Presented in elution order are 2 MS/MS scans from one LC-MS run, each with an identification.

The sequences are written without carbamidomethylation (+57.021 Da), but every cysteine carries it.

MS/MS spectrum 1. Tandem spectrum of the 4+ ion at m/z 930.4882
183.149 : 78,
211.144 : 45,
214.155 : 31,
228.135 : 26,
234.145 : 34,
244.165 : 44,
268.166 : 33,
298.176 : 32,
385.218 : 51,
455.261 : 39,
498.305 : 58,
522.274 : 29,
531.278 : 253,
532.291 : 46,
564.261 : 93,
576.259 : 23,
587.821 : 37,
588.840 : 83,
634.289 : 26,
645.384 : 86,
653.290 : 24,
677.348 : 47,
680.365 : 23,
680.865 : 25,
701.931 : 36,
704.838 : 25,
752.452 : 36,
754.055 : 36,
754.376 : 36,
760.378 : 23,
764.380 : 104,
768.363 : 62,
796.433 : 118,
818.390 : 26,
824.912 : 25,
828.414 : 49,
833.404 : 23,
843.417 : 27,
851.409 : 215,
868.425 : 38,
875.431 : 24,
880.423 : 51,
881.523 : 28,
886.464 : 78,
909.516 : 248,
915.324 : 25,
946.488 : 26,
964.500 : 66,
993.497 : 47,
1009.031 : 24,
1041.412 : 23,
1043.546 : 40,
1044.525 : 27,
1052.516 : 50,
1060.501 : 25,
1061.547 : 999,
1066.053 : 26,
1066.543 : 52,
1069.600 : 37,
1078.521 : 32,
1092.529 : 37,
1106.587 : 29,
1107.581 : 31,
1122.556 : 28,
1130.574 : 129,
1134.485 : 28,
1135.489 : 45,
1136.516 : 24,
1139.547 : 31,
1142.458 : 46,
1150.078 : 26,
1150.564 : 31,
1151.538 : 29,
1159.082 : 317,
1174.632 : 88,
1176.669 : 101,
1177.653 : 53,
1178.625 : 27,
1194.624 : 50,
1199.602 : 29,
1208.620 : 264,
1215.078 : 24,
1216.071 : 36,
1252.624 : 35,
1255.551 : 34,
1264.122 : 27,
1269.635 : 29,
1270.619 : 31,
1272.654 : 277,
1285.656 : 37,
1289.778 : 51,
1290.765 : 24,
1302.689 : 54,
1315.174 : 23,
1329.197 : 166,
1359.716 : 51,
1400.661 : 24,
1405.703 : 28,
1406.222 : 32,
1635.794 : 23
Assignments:
  234.145 y2
  564.261 y5
  677.348 y6
  764.380 y7
  851.409 y8
  964.500 y9
  1061.547 y10
  531.278 y10^2+
  1174.632 y11
  587.821 y11^2+
  1302.689 y12
  1215.078 y22^2+
  385.218 b3
  498.305 b4
  796.433 b7
  909.516 b8
  455.261 b8^2+
  532.291 b10^2+
  1176.669 b11
  588.840 b11^2+
  645.384 b12^2+
  701.931 b13^2+
  752.452 b14^2+
  1009.031 b18^2+
  1066.053 b19^2+
  1130.574 b20^2+
  754.055 b20^3+
  1159.082 b21^2+
  1208.620 b22^2+
  1272.654 b23^2+
  1329.197 b24^2+
  886.464 b24^3+
  833.404 y8-H2O
  946.488 y9-H2O
  1043.546 y10-H2O
  1044.525 y10-NH3
  522.274 y10-H2O^2+
  1285.656 y12-NH3
  1150.078 b21-H2O^2+
  1150.564 b21-NH3^2+
  1199.602 b22-H2O^2+
  1264.122 b23-NH3^2+
  881.523 a8
  183.149 int LP-CO
  211.144 int LP
  228.135 int NL
  268.166 int LPG
  298.176 int LPS
Top candidate: RLDLPSNLPGLILTSEHCNEGVQLPLSSLSQDSK as its M+1 isotope
Confidence in the match: highly likely
Monoisotopic mass: 3716.9043 Da

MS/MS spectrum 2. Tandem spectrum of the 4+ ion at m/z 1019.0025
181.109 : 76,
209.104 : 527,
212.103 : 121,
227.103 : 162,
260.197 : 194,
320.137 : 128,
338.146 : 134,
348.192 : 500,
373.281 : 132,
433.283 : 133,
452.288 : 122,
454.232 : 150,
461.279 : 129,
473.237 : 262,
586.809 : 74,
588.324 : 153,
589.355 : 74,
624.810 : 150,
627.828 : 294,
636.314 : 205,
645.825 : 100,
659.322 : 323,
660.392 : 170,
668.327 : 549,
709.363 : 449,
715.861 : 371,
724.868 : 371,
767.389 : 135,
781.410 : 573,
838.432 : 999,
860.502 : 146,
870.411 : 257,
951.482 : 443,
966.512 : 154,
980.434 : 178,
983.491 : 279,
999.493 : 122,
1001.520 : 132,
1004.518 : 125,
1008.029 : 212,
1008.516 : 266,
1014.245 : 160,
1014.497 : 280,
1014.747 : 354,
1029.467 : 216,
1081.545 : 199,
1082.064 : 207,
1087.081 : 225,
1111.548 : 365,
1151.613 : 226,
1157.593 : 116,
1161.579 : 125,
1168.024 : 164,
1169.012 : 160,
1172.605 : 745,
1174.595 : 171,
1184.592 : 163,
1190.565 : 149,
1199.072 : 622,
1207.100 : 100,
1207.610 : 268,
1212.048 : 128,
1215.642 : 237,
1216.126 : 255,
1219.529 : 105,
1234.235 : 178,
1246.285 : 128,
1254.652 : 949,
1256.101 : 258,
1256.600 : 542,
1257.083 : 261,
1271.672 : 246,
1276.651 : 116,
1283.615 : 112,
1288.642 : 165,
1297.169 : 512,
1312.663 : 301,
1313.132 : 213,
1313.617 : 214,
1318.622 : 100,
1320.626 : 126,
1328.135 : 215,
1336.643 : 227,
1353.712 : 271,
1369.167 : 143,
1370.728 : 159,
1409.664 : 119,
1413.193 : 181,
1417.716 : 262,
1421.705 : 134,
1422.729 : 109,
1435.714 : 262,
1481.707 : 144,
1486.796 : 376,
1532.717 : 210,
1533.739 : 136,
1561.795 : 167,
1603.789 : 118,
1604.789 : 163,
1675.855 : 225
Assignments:
  260.197 y2
  373.281 y3
  589.355 y5
  660.392 y6
  860.502 y8
  1157.593 y10
  1254.652 y11
  627.828 y11^2+
  1417.716 y12
  709.363 y12^2+
  473.237 y12^3+
  1532.717 y13
  1603.789 y14
  1029.467 y17^2+
  1199.072 y20^2+
  1256.101 y21^2+
  1369.167 y23^2+
  1288.642 y33^3+
  209.104 b2
  338.146 b3
  636.314 b6
  870.411 b8
  983.491 b9
  1111.548 b10
  624.810 b11^2+
  668.327 b12^2+
  724.868 b13^2+
  1561.795 b14
  781.410 b14^2+
  1675.855 b15
  838.432 b15^2+
  951.482 b17^2+
  1008.029 b18^2+
  1081.545 b19^2+
  1161.579 b20^2+
  1328.135 b23^2+
  1409.664 b24^2+
  1190.565 y20-NH3^2+
  320.137 b3-H2O
  1318.622 b12-NH3
  659.322 b12-H2O^2+
  715.861 b13-H2O^2+
  999.493 b18-NH3^2+
  181.109 a2
  1014.245 parent-H2O^4+
  1014.497 parent-NH3^4+
  212.103 int NP
  227.103 int PE
  348.192 int LSF
  454.232 int INPE
  461.279 int LSFI
  1014.747 parent-NH3^4+ M+1
  1256.600 y21^2+ M+1
  1604.789 y14 M+1
Top candidate: HAEGQLSFIQHSLINPEIFCFADYPCHTVATDILK as its M+1 isotope
Confidence in the match: highly likely
Monoisotopic mass: 4070.9659 Da

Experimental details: Species sampled: Homo sapiens. Proteins were cut into peptides with trypsin. Tandem mass spectra were obtained by HCD.